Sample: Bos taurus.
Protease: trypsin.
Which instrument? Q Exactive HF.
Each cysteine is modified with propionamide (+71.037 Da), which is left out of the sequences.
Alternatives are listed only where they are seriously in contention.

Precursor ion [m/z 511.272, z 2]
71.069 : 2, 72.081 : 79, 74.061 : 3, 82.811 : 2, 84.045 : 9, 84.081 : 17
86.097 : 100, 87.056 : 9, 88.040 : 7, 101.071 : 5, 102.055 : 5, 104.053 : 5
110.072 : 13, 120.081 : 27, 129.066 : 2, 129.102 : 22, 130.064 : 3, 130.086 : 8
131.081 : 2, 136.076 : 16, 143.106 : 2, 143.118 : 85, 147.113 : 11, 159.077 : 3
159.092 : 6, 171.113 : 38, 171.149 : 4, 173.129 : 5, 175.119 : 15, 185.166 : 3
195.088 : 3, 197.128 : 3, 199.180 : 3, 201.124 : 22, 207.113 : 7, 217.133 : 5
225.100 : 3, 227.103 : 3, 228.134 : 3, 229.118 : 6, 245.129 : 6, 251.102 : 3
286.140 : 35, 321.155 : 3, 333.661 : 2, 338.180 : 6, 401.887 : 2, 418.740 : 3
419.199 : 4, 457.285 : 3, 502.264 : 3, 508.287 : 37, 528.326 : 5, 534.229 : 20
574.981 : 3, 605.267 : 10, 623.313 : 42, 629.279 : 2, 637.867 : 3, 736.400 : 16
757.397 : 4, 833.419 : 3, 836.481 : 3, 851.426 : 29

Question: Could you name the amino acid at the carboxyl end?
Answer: R, arginine.

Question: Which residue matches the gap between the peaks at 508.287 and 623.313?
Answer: With a residue mass of 115.027, aspartate (D) matches the gap of 115.026.

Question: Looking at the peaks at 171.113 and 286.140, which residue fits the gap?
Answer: Subtraction gives 115.027, which matches the residue mass of aspartate (D) (115.027).

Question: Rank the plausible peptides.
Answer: GLDIDGLYR
Estimated confidence: probable, 90%
Also possible: none

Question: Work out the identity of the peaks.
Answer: 86.097 [Imm-L/I] | 88.040 [Imm-D] | 136.076 [Imm-Y] | 143.118 [a2] | 171.113 [b2] | 175.119 [y1] | 201.124 [int(LD-CO)] | 229.118 [int(LD)] | 286.140 [b3] | 321.155 [y2-NH3] | 338.180 [y2] | 502.264 [parent-H2O²⁺] | 508.287 [y4] | 623.313 [y5] | 736.400 [y6] | 833.419 [y7-H2O] | 851.426 [y7]

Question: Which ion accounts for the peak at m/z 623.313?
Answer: m/z: 623.313 | Ion: y5 | Description: the last 5 residues (DGLYR), charge 1+

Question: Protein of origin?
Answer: Rho GTPase-activating protein 27 (ARHGAP27, A0AAA9S879), residues 734 to 742.

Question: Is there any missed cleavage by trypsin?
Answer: None were missed.

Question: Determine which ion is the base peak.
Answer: For m/z 86.097, the assignment is Imm-L/I: the immonium ion of leucine or isoleucine.